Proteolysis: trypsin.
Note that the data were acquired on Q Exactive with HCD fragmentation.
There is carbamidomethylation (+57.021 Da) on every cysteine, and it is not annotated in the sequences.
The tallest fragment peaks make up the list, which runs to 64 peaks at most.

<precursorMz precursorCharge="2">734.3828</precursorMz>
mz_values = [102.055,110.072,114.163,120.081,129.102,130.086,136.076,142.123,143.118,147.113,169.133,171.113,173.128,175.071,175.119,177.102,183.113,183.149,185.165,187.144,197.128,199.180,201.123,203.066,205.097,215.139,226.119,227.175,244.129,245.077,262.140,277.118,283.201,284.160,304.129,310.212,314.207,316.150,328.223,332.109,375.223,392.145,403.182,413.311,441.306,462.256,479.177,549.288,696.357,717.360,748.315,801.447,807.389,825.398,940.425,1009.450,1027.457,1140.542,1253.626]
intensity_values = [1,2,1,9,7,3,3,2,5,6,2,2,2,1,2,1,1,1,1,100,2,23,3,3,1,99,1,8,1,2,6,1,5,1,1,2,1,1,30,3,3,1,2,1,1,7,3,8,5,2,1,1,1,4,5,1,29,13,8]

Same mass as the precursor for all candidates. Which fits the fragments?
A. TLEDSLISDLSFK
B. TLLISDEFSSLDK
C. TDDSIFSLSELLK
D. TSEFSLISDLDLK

The answer is TLLISDEFSSLDK, option B.

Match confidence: 99%
Fragment assignments:
147.113 y1
262.140 y2
375.223 y3
462.256 y4
549.288 y5
696.357 y6
825.398 y7
940.425 y8
1027.457 y9
1140.542 y10
1253.626 y11
215.139 b2
328.223 b3
441.306 b4
129.102 y1-H2O
130.086 y1-NH3
244.129 y2-H2O
807.389 y7-H2O
1009.450 y9-H2O
197.128 b2-H2O
310.212 b3-H2O
187.144 a2
413.311 a4
173.128 internal IS-CO
175.071 internal SS
183.113 internal IS-H2O
199.180 internal LL-CO
201.123 internal IS
203.066 internal SD
227.175 internal LL
245.077 internal DE
277.118 internal EF
314.207 internal LIS
316.150 internal ISD
332.109 internal SDE
392.145 internal DEF
403.182 internal SSLD
479.177 internal SDEF
102.055 E immonium
120.081 F immonium